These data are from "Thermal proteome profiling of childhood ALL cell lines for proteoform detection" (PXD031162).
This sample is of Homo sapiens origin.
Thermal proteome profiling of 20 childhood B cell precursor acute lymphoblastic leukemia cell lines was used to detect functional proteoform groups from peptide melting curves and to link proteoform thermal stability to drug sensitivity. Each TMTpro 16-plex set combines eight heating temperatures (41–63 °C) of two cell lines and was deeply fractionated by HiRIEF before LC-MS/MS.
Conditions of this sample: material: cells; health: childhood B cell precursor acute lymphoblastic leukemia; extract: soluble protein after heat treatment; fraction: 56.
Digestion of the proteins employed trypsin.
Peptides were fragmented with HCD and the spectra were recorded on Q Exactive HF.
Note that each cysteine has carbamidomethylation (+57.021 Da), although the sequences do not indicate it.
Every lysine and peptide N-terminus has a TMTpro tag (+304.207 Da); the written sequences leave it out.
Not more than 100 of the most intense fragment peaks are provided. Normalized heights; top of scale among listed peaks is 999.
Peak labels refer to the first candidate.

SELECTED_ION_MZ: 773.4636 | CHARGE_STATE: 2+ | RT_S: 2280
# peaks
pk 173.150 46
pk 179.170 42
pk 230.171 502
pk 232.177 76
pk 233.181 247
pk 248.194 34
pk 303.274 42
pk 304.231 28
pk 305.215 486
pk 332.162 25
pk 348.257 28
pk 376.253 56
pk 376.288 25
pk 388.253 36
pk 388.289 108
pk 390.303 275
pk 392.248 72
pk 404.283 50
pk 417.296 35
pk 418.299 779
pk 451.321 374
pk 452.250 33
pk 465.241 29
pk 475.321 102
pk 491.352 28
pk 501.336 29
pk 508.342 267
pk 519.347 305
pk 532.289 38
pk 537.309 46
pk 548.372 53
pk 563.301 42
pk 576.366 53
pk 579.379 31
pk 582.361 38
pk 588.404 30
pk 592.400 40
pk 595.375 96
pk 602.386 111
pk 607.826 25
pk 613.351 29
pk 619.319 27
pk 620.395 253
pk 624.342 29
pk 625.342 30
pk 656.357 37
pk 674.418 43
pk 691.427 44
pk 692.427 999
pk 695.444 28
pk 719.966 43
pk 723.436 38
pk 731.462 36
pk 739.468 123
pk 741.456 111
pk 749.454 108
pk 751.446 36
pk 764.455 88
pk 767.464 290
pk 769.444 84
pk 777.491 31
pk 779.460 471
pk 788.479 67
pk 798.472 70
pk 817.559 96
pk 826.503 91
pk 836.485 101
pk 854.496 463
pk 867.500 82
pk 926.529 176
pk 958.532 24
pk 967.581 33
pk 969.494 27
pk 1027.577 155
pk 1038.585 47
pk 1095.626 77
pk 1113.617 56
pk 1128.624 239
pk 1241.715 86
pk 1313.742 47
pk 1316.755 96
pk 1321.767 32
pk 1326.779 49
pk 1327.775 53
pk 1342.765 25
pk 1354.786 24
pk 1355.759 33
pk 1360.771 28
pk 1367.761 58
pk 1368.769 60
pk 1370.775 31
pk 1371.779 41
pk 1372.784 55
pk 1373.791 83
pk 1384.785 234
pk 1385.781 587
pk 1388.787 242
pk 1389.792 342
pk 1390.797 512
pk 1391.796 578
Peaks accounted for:
| m/z | ion |
|---|---|
| 451.32 | y1 |
| 508.34 | y2 |
| 595.38 | y3 |
| 692.43 | y4 |
| 779.46 | y5 |
| 926.53 | y6 |
| 1027.58 | y7 |
| 1128.62 | y8 |
| 418.30 | b1 |
| 519.35 | b2 |
| 620.40 | b3 |
| 767.46 | b4 |
| 854.50 | b5 |
| 1038.59 | b7 |
| 674.42 | y4-H2O |
| 501.34 | b2-H2O |
| 602.39 | b3-H2O |
| 749.45 | b4-H2O |
| 836.49 | b5-H2O |
| 390.30 | a1 |
| 491.35 | a2 |
| 592.40 | a3 |
| 739.47 | a4 |
| 826.50 | a5 |
| 764.46 | parent-H2O(2+) |
| 332.16 | internal FSP |
| 305.22 | whole tag |
Candidates:
* LTTFSPSGK (99%)
Formula: C58[13C]14H118N12[15N]4O20
Monoisotopic mass: 1544.9059 Da
Precursor error: +4.3 ppm
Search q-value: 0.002
Protein match: Proteasome subunit alpha type-2 (PSMA2, P25787)
Residues: 10-18
Taxon: Homo sapiens
Observed mass: 1544.913 Da